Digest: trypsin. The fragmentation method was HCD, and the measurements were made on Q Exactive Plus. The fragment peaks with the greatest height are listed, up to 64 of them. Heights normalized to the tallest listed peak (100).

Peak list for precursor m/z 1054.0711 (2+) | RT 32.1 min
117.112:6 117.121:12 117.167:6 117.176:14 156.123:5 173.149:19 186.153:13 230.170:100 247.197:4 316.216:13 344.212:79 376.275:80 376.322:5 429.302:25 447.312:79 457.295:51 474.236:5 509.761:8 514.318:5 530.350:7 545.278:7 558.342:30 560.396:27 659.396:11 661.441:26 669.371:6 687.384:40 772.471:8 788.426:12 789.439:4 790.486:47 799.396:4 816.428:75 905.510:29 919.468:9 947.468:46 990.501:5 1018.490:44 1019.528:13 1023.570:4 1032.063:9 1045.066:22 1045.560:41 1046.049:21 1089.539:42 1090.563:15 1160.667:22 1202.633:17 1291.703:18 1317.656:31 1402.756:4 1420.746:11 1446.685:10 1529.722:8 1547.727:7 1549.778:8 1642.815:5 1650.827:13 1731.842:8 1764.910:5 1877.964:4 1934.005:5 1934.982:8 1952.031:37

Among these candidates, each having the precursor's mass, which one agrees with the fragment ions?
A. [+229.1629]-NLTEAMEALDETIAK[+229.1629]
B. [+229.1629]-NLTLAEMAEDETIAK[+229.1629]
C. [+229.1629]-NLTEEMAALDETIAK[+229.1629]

C, which is [+229.1629]-NLTEEMAALDETIAK[+229.1629]. Count the b and y ions that match: 20 for A, 16 for B and 24 for C.

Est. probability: 0.99
Assigned peaks:
tag ion 230.170
a1 316.216
b1 344.212
y1 376.275
a2 429.302
y2 447.312
b2 457.295
a3 530.350
b3 558.342
y3 560.396
y4 661.441
b4-H2O 669.371
b4 687.384
y5-H2O 772.471
a5 788.426
y5 790.486
b5-NH3 799.396
b5 816.428
y6 905.510
a6 919.468
b6 947.468
b7 1018.490
p-H2O^2+ 1045.066
p-NH3^2+ 1045.560
b8 1089.539
y9 1160.667
b9 1202.633
y10 1291.703
b10 1317.656
y11-H2O 1402.756
y11 1420.746
b11 1446.685
b12-H2O 1529.722
b12 1547.727
y12 1549.778
b13-H2O 1642.815
y13 1650.827
b14 1731.842